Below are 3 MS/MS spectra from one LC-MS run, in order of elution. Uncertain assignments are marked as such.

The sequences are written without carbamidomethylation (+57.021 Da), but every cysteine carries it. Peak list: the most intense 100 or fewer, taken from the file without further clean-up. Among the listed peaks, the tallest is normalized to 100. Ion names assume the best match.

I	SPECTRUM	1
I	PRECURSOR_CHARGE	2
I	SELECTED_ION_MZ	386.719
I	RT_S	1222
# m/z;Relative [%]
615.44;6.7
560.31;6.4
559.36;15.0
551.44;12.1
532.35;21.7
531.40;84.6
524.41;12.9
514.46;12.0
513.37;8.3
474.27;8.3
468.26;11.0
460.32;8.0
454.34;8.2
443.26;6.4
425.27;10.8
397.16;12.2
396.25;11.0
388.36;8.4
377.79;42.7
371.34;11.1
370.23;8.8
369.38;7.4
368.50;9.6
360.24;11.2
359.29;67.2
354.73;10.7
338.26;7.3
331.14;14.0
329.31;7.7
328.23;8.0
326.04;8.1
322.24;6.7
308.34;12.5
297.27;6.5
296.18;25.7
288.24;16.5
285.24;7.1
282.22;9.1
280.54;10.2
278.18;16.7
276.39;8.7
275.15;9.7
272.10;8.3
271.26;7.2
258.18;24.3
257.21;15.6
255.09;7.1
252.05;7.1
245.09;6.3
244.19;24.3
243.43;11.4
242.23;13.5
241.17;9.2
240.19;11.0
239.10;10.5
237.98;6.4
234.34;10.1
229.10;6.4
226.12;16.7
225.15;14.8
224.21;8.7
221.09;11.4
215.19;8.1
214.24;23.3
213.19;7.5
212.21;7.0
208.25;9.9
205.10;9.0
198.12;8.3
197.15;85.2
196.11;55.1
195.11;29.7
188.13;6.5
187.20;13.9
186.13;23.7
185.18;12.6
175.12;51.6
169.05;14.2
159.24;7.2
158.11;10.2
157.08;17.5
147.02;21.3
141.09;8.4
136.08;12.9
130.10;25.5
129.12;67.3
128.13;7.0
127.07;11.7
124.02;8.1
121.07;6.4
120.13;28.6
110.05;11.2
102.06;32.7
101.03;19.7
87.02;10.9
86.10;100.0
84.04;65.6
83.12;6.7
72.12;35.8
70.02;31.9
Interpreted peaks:
y(1) +R	175.12
y(2) +L	288.24
y(3) +A	359.29
y(4) +D	474.27
y(5) +G	531.40
b(2) +QI	242.23
b(2)-H2O	224.21
b(2)-NH3	225.15
b(3)-NH3	282.22
b(4)-H2O	396.25
b(4)-NH3	397.16
b(5)-NH3	468.26
a(1)	101.03
a(2)	214.24
precursor-H2O 2+	377.79
immonium L/I	86.10
y(3) isotope	360.24
y(5) isotope	532.35
Top candidate: QIGDALR
How sure: probable, 95%
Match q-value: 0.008
Observed mass: 771.423 Da

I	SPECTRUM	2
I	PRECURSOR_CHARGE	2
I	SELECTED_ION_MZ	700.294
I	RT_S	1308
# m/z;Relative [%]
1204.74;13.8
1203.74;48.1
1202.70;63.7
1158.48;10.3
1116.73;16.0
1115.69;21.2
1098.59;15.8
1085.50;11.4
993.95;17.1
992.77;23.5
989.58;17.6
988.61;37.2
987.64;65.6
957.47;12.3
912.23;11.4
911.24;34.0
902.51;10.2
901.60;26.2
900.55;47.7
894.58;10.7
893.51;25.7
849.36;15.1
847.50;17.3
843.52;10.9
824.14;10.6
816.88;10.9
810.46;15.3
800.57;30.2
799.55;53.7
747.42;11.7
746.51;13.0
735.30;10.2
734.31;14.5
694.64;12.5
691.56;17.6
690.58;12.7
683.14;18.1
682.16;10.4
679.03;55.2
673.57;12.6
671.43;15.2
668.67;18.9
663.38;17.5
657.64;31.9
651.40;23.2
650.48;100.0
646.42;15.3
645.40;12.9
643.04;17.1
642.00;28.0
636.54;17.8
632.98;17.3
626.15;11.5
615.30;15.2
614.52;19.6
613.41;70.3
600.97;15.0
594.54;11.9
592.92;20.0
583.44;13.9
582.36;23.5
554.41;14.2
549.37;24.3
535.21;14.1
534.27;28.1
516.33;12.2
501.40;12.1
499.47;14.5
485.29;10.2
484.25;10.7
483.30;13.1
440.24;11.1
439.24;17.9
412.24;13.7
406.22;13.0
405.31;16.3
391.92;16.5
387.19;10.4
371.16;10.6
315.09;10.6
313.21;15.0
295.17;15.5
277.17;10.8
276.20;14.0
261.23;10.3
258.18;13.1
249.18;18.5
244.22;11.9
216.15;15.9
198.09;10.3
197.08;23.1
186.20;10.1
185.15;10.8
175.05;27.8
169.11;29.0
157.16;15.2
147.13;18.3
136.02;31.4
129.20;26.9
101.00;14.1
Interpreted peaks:
y(1) +R	175.05
y(3) +TE	405.31
y(4) +E	534.27
y(5) +E	663.38
y(6) +M[Oxidation]	810.46
y(7) +F	957.47
y(8) +Q	1085.50
b(4)	315.09
y(1)-H2O	157.16
y(3)-H2O	387.19
b(8)-NH3	849.36
precursor-H2O 2+	691.56
Top candidate: GGAEQFM[Oxidation]EETER
How sure: probable, 90%
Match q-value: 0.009
Observed mass: 1398.573 Da

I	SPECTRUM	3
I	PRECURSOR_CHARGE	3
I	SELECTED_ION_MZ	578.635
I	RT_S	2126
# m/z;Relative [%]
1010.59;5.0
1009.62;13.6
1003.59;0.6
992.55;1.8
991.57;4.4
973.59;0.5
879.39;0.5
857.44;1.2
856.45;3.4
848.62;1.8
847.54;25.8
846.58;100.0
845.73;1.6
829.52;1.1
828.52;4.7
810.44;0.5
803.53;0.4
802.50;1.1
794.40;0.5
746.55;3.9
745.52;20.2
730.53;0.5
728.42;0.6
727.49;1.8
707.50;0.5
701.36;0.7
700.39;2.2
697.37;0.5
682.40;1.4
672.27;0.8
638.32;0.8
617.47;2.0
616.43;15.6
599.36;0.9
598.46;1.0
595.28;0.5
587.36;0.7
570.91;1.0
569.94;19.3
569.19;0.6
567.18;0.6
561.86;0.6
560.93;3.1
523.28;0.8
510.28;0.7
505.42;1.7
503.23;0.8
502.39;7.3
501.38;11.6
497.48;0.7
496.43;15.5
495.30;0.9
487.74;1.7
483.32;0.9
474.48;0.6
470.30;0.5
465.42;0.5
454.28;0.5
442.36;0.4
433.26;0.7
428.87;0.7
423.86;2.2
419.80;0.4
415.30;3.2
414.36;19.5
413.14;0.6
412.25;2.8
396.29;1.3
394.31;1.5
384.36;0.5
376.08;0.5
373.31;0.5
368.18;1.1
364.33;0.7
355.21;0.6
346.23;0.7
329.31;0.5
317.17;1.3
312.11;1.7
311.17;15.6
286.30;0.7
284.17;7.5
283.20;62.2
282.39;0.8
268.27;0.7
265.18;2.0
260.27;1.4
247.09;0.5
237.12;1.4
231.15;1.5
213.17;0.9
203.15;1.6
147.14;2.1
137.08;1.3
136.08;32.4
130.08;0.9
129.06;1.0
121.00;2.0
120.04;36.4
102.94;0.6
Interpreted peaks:
y(1) +K	147.14
y(6)	745.52
y(7) +T	846.58
y(7) 2+	423.86
y(7)-H2O	828.52
y(6) isotope	746.55
y(7)-H2O isotope	829.52
y(7) isotope	847.54
Top candidate: EPSTSDLGTTDVQKKK
How sure: favoured, 65%
Observed mass: 1732.883 Da

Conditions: The digestion used trypsin. Data acquired on Orbitrap Eclipse. Fragment tolerance: 0.5 m/z.